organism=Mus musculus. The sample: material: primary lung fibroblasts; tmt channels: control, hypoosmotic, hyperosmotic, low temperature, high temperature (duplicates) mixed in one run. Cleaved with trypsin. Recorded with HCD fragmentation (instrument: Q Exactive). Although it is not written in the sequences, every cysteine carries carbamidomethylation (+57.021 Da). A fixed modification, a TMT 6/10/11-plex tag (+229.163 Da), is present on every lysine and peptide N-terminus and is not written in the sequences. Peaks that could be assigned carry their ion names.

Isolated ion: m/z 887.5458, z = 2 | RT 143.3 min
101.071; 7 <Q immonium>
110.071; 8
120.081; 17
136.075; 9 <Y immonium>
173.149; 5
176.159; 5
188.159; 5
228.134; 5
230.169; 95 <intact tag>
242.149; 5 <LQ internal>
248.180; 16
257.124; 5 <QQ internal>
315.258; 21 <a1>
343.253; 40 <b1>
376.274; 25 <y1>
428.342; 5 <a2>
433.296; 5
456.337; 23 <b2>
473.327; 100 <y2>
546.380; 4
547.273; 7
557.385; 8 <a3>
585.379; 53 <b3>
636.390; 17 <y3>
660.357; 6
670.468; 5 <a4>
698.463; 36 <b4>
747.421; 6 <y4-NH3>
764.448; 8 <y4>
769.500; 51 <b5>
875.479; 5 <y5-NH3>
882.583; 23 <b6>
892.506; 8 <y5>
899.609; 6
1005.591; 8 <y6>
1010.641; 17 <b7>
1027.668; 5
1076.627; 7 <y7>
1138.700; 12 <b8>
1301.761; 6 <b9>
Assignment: LLELALQQYPK - 99%
Modified residues: only the fixed ones; Chemical formula: C78[13C]8H142N16[15N]2O21; Calculated monoisotopic mass: 1773.0806 Da; Precursor mass error: -2.0 ppm; Bond coverage: 10 of 10; From protein: DnaJ homolog subfamily C member 1 (Dnajc1, Q61712); Taxon: Mus musculus; Neutral mass: 1773.077 Da